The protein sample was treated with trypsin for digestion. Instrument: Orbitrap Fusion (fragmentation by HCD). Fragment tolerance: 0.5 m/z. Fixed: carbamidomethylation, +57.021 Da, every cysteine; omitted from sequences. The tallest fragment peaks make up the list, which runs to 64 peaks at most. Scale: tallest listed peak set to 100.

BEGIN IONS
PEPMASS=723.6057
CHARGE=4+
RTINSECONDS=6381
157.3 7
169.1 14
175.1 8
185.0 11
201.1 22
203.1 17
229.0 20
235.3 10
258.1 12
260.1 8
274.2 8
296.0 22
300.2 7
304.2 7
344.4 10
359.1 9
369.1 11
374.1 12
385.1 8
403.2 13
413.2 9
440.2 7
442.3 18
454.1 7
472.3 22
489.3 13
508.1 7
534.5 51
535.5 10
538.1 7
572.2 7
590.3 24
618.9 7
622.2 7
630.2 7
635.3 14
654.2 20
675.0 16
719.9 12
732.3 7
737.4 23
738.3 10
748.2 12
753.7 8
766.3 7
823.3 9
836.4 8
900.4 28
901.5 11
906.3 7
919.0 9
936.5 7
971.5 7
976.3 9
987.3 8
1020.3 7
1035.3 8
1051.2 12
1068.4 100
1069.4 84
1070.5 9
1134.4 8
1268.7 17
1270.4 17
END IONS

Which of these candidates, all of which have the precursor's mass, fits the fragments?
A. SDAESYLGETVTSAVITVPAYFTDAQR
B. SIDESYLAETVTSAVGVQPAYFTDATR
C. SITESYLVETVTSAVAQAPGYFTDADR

Answer: A

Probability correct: 0.99
Matched peaks: b2-H2O = 185.0; b2 = 203.1; b3 = 274.2; y6 2+ = 369.1; b4-H2O = 385.1; b4 = 403.2; y4-NH3 or b5-H2O = 472.3; y4 = 489.3; y9 2+ = 534.5; y5-H2O = 572.2; y5 = 590.3; y6 = 737.4; y6 isotope = 738.3; b7 = 766.3; b8 = 823.3; y7 = 900.4; y7 isotope = 901.5; y8 = 971.5; y19 2+ = 1035.3; y9 = 1068.4; y9 isotope = 1069.4; y11 = 1268.7